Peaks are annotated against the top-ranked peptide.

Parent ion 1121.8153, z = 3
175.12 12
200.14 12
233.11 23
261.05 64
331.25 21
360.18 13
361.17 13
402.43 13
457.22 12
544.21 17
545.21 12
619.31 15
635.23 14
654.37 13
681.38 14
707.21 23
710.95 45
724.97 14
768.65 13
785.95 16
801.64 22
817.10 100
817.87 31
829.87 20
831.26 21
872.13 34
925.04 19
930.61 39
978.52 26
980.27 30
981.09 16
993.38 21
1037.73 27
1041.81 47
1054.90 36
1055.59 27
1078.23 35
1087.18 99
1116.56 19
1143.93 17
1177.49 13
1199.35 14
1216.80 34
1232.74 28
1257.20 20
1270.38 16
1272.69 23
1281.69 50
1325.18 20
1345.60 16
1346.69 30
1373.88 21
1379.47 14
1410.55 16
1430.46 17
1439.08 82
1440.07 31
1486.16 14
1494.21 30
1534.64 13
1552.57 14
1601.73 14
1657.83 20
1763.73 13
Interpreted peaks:
y1 175.12
y2 331.25
y12^2 710.95
y13^2 768.65
y14^2 817.10
y16^2 930.61
y17^2 980.27
y18^2 1037.73
y21^2 1216.80
y23^2 1345.60
y24^2 1410.55
y25^2 1439.08
y27^2 1552.57
y28^3 1078.23
b2 261.05
b3 360.18
y9-H2O 1055.59
y15-H2O^2 872.13
a2 233.11
Likeliest peptide: MEVQGEEENEDDVVQPDEDCIGVQTEDRR (0.99)
Modified residues: none | Chemical formula: C133H211N39O59S2 | Error: +2.7 ppm | Share of listed intensity explained: 40% | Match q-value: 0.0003 | Neutral mass: 3362.424 Da | Order not fixed by the main ion series: N9-D11, V14-Q15, E18-D27

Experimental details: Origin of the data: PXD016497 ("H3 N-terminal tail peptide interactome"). The sample was taken from Xenopus laevis. Sample conditions: material: egg extract; extract: biotinylated H3.3 N-terminal tail peptide pull-down, streptavidin beads. Digestion: trypsin. The fragmentation method was HCD, and the measurements were made on Orbitrap Fusion. Fragment m/z values are accurate only to about 0.5.